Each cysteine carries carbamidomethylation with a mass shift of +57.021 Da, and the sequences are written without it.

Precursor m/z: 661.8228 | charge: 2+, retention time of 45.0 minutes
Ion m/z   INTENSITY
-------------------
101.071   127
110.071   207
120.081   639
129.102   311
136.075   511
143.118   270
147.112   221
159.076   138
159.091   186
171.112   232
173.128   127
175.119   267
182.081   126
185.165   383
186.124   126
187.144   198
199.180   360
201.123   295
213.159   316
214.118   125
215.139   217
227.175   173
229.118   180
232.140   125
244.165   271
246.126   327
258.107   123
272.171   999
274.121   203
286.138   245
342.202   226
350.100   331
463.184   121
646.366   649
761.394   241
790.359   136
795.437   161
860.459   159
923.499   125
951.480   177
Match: SDM(+15.99)LVDPFGIGR
Posterior probability: 0.99
Monoisotopic mass: 1321.6336 Da
Intensity explained: 24%
Cleavages seen: 6 of 11
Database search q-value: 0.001
Measured neutral mass: 1321.631 Da
Order not fixed by the main ion series: S1-M3, P7-I10
Fragment matches: 120.08 is immonium F, 175.12 is y1, 232.14 is y2, 350.10 is b3, 463.18 is b4, 646.37 is y6, 761.39 is y7, 860.46 is y8

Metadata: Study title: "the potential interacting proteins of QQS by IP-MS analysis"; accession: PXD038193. The sample comes from Arabidopsis thaliana. Experimental condition: material: anthers; time: flower stage 12-15; genotype: wild type; extract: anti-FLAG immunoprecipitation. Proteolytic enzyme: trypsin. Peptides were fragmented with HCD and the spectra were recorded on LTQ.